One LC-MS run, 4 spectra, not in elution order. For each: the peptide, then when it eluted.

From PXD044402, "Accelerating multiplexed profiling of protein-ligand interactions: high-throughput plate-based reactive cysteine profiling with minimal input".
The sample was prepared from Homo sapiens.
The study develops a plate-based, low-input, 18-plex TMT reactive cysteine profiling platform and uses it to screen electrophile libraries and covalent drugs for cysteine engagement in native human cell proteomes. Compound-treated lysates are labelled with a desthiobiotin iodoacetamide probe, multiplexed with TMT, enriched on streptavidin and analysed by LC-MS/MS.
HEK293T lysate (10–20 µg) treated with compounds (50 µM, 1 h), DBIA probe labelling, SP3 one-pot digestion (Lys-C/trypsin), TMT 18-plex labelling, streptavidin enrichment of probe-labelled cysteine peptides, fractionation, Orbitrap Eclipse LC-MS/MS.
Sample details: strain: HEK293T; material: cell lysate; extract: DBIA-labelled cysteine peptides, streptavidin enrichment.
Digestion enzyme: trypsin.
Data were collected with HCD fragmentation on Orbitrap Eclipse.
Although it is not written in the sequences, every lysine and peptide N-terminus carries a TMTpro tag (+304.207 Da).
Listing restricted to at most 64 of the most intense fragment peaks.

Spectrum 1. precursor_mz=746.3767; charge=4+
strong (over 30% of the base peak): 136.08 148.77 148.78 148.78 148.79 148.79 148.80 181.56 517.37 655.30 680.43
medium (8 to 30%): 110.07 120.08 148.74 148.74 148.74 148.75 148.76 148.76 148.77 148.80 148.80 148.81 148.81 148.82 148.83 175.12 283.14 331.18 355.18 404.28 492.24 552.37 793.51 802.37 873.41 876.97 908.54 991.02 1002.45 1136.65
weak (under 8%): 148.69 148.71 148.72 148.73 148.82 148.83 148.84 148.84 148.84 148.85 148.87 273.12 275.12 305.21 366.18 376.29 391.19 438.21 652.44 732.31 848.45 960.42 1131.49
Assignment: VLYIDIDIHHGDGVEEAFYTTDR
Estimated confidence: 0.99
Peak identities: [(175.12, "y1"), (391.19, "y3"), (492.24, "y4"), (655.30, "y5"), (802.37, "y6"), (873.41, "y7"), (1002.45, "y8"), (1131.49, "y9"), (404.28, "b1"), (517.37, "b2"), (680.43, "b3"), (793.51, "b4"), (908.54, "b5"), (1136.65, "b7"), (848.45, "b12^2"), (876.97, "b13^2"), (991.02, "b15^2"), (273.12, "y2-17"), (376.29, "a1"), (652.44, "a3"), (275.12, "internal-HH"), (366.18, "internal-DIH"), (110.07, "immonium H"), (120.08, "immonium F"), (136.08, "immonium Y"), (305.21, "whole tag")]
Retention time: 89.5 min

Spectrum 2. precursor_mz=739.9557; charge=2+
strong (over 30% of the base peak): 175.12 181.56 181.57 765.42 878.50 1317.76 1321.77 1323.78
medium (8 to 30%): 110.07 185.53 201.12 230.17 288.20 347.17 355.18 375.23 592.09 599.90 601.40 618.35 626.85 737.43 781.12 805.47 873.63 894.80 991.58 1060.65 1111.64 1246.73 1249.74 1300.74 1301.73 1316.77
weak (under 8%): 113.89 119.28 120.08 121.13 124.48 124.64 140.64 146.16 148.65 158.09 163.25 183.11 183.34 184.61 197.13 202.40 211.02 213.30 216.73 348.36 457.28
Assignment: NAQFIIISLR
Estimated confidence: 0.99
Peak identities: [(175.12, "y1"), (288.20, "y2"), (375.23, "y3"), (601.40, "y5"), (1060.65, "y9"), (618.35, "b3"), (765.42, "b4"), (878.50, "b5"), (991.58, "b6"), (158.09, "y1-17"), (737.43, "a4"), (347.17, "internal-AQF"), (120.08, "immonium F")]
Retention time: 87.3 min

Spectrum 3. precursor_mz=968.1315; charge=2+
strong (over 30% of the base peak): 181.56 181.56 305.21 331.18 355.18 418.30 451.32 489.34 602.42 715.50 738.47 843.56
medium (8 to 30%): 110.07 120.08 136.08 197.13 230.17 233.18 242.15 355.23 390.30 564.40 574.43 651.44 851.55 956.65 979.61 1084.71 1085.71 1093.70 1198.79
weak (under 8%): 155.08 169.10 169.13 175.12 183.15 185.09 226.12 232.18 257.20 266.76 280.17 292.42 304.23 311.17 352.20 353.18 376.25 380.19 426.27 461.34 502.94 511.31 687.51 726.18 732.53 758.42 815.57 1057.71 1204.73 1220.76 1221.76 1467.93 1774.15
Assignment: LALIQLQISSIK
Estimated confidence: 0.99
Peak identities: [(451.32, "y1"), (564.40, "y2"), (651.44, "y3"), (738.47, "y4"), (851.55, "y5"), (979.61, "y6"), (1220.76, "y8"), (418.30, "b1"), (489.34, "b2"), (602.42, "b3"), (715.50, "b4"), (843.56, "b5"), (956.65, "b6"), (1084.71, "b7"), (390.30, "a1"), (461.34, "a2"), (574.43, "a3"), (687.51, "a4"), (815.57, "a5"), (242.15, "internal-IQ"), (355.23, "internal-LIQ"), (426.27, "internal-ALIQ"), (305.21, "whole tag"), (1221.76, "y8+i")]
Retention time: 125.1 min

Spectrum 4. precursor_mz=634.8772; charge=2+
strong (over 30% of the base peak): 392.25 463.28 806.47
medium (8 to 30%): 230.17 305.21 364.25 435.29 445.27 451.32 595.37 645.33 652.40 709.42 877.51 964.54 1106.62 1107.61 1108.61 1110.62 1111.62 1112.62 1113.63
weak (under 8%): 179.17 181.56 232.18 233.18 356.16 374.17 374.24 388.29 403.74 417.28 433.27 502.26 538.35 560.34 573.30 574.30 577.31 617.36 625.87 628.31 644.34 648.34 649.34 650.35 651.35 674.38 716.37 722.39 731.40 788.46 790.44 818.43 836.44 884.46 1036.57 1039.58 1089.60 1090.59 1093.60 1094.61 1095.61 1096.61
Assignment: SAPGGGSK
Estimated confidence: 0.99
Peak identities: [(451.32, "y1"), (538.35, "y2"), (595.37, "y3"), (652.40, "y4"), (709.42, "y5"), (806.47, "y6"), (403.74, "y6^2"), (877.51, "y7"), (392.25, "b1"), (463.28, "b2"), (560.34, "b3"), (617.36, "b4"), (674.38, "b5"), (731.40, "b6"), (818.43, "b7"), (788.46, "y6-18"), (445.27, "b2-18"), (364.25, "a1"), (435.29, "a2"), (790.44, "a7"), (625.87, "parent-18^2"), (356.16, "internal-PGGGS"), (305.21, "whole tag")]
Retention time: 7.6 min